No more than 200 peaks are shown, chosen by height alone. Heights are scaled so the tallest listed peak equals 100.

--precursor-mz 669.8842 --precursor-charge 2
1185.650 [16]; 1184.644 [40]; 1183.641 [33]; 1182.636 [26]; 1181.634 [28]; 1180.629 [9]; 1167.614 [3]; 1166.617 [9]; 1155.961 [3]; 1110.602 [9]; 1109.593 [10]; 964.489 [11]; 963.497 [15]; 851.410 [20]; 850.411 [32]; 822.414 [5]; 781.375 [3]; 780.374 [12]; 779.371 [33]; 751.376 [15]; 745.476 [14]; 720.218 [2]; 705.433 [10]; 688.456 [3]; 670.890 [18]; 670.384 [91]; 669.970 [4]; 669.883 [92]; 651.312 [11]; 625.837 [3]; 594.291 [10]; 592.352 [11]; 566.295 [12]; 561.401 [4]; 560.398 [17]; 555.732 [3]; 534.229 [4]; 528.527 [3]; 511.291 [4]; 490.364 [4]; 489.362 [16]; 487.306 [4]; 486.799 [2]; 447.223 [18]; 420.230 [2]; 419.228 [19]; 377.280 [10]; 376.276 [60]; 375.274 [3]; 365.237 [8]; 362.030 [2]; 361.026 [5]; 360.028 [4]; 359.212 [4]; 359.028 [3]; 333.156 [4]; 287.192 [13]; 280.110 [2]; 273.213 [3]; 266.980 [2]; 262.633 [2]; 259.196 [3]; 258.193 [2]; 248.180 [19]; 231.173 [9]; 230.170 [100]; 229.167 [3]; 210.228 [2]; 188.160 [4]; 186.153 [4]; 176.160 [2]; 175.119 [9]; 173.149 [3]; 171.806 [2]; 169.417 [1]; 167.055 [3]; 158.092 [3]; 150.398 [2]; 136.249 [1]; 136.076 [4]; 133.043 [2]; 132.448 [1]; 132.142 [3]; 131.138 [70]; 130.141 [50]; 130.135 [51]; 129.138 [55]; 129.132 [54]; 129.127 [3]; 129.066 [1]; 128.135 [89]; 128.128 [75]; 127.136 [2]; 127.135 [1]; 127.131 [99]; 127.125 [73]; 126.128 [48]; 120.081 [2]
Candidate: [TMT6plex]-GC[Carbamidomethyl]FGQAIK[TMT6plex]
Confidence: firm
Other possibilities: none
Share of listed intensity explained: 79%
Backbone bonds with an ion: 7 of 7
Peak annotations: 120.081: Imm-F, 126.128: tag reporter, 127.125: tag reporter, 127.131: tag reporter, 127.135: tag reporter, 127.136: tag reporter, 128.128: tag reporter, 128.135: tag reporter, 129.127: tag reporter, 129.132: tag reporter, 129.138: tag reporter, 130.135: tag reporter, 130.141: tag reporter, 131.138: tag reporter, 132.142: tag reporter iso1, 133.043: Imm-C(cam), 230.170: cleaved tag, 231.173: cleaved tag iso1, 259.196: a1, 287.192: b1, 333.156: FGQ internal, 376.276: y1, 377.280: y1 iso1, 419.228: a2, 420.230: a2 iso1, 447.223: b2, 489.362: y2, 490.364: y2 iso1, 560.398: y3, 561.401: y3 iso1, 566.295: a3, 594.291: b3, 651.312: b4, 669.883: precursor++, 670.384: precursor++ iso1, 670.890: precursor++ iso2, 688.456: y4, 745.476: y5, 751.376: a5, 779.371: b5, 780.374: b5 iso1, 781.375: b5 iso2, 822.414: a6, 850.411: b6, 851.410: b6 iso1, 963.497: b7

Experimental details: This sample is of Homo sapiens origin. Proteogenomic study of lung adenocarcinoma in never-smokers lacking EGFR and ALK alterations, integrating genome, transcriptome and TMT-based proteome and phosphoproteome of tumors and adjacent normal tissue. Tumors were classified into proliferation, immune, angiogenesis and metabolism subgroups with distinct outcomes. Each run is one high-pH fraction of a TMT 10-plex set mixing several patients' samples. Sample conditions: material: lung tissue; clinical group: never-smoker lung adenocarcinoma without EGFR or ALK alteration; extract: tryptic peptides, high-pH reversed-phase fraction, global proteome; fraction: 14. Digestion protease: trypsin. Recorded with HCD fragmentation (instrument: Q Exactive).